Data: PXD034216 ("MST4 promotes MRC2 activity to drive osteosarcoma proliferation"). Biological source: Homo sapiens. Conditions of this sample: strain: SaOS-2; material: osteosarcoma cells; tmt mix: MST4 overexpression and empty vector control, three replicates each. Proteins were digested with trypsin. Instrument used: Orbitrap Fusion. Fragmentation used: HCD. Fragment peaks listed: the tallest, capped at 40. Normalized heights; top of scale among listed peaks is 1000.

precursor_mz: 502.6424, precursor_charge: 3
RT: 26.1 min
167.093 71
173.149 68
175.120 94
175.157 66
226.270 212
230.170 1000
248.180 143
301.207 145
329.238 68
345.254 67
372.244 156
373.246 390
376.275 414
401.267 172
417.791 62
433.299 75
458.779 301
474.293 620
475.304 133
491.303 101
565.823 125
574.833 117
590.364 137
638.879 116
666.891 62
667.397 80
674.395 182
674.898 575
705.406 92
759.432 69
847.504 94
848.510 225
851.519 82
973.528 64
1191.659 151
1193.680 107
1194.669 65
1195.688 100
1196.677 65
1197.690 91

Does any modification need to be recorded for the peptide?
Modified: yes (a TMT 6/10/11-plex tag on the N-terminus, a TMT 6/10/11-plex tag on K2 and a TMT 6/10/11-plex tag on K7).

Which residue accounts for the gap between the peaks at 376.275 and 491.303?
The peaks are 115.028 apart, matching aspartate (D) with residue mass 115.027.

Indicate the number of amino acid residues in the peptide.
It contains 7 residues.

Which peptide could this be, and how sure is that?
[TMT6plex]-VK[TMT6plex]DDVDK[TMT6plex]
Confidence in the match: confident

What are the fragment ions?
230.170	cleaved tag
376.275	y1
458.779	b4^2+
401.267	b3^2+
590.364	y3
565.823	b6^2+
491.303	y2
705.406	y4
329.238	b1

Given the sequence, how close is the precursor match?
Calculated m/z 502.6429 implies an error of -1.0 ppm.